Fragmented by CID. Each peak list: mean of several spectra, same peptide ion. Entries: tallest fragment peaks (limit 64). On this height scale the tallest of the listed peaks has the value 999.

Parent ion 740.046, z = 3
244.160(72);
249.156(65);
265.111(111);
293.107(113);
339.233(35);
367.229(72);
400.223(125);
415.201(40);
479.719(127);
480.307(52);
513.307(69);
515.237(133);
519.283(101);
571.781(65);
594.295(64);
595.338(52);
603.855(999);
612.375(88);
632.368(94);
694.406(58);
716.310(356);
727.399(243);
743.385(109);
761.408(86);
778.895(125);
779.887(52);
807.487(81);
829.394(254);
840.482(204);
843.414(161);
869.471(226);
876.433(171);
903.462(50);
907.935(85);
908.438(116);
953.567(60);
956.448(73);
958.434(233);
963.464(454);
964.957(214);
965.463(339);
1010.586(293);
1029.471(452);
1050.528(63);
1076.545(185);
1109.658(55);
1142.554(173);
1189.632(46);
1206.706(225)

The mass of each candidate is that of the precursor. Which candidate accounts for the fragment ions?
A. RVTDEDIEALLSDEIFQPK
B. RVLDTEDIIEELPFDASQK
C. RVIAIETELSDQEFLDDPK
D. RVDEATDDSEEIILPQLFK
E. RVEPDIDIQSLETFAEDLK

It's A: RVTDEDIEALLSDEIFQPK. Per candidate, the matched b and y ions number 17 for A, 2 for B, 2 for C, 1 for D and 0 for E.

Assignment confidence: near certain, 99%
Fragment ions: 244.160: y2, 415.201: b7^2, 479.719: b8^2, 515.237: b9^2, 519.283: y4, 571.781: b10^2, 632.368: y5, 716.310: b6, 761.408: y6, 829.394: b7, 876.433: y7, 958.434: b8, 963.464: y8, 1029.471: b9, 1076.545: y9, 1142.554: b10, 1189.632: y10